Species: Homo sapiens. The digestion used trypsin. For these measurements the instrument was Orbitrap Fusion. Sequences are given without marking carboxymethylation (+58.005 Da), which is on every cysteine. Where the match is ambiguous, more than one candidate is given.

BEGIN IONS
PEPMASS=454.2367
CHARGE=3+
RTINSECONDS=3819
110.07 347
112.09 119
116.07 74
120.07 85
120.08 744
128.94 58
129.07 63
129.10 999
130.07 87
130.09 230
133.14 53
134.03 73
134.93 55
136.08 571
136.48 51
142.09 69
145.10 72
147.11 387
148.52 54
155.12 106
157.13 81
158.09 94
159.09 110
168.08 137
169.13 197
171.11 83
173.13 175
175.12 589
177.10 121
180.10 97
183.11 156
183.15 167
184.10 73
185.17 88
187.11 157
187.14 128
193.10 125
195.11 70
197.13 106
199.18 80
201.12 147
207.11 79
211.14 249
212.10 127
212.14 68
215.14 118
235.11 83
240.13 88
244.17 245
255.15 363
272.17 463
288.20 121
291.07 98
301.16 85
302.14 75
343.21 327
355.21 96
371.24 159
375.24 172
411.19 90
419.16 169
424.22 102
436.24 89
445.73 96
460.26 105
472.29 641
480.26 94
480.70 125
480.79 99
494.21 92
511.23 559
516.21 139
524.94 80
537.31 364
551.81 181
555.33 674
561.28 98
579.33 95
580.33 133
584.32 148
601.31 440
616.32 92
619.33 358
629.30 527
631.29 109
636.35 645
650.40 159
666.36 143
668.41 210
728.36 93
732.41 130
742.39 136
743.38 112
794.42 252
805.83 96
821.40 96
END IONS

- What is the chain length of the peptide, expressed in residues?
  The peptide is 11 residues long.

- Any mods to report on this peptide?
  Yes. Modification(s): oxidation on M7.

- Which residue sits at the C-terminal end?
  Arginine, symbol R.

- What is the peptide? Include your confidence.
  KCEPIIM(ox)TVPR
Probability: 99%

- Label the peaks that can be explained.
  y1 (175.12); y2 (272.17); y3 (371.24); y4 (472.29); y5 (619.33); y6 (732.41); b3 (419.16); b4 (516.21); b5 (629.30); b6 (742.39); y1-NH3 (158.09); y2-NH3 (255.15); y5-CH4SO (555.33); y5-H2O (601.31); y5-H2O²⁺ (301.16); y6-CH4SO (668.41); R-NH3 immonium (112.09)

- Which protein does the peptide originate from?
  Coronin-1C (CORO1C, Q9ULV4), residues 342 to 352; it is shared, with other genes numbering 1.